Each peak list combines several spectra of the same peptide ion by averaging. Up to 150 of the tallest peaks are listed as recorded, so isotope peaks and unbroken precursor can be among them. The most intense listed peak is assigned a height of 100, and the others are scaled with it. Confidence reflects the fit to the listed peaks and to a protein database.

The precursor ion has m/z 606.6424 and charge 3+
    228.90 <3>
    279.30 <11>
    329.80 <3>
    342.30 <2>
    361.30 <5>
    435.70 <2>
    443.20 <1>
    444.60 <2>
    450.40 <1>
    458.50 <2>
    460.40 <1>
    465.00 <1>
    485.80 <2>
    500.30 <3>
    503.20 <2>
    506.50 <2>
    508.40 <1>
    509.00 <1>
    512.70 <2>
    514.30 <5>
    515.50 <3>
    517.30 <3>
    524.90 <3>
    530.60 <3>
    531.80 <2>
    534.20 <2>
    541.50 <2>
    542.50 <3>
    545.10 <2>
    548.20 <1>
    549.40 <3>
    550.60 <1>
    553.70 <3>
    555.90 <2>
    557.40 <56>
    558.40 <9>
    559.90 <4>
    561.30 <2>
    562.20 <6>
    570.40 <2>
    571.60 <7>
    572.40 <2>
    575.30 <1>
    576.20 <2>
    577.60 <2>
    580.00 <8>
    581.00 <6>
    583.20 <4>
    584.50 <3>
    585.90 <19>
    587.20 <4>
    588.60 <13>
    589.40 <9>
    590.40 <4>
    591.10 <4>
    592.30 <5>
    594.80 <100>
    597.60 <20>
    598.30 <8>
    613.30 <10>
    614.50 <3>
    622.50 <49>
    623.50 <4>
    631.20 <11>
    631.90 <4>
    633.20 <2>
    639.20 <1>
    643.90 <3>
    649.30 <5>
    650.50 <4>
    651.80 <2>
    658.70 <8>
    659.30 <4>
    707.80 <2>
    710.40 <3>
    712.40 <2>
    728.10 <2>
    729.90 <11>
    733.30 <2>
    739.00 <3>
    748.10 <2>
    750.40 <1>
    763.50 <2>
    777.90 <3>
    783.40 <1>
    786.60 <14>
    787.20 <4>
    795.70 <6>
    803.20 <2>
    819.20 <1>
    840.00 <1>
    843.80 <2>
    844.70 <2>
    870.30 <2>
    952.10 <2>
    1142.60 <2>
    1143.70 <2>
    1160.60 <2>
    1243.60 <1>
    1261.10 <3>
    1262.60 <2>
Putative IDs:
  IDIGDVSTEETTPVSVR (confidence 99%)
PTMs: none | Chemical formula: C76H128N20O31 | Monoisotopic mass: 1816.9054 Da | Intensity explained: 33% | Backbone bonds with an ion: 9 of 16 | Species: Schizosaccharomyces pombe
What each peak is: y5²⁺ at 279.30, b3 at 342.30, y3 at 361.30, b5 at 514.30, y5 at 557.40, y5 M+1 at 558.40, y10²⁺ at 559.90, b6 at 613.30, b12-H2O²⁺ at 622.50, b12²⁺ at 631.20, y13²⁺ at 710.40, y14²⁺ at 739.00, y15-H2O²⁺ at 786.60, y15²⁺ at 795.70, b11-H2O at 1142.60, b11-H2O M+1 at 1143.70, b11 at 1160.60

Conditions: Taxon: Schizosaccharomyces pombe. Fragmentation: CID. Fragment m/z values are accurate only to about 0.5.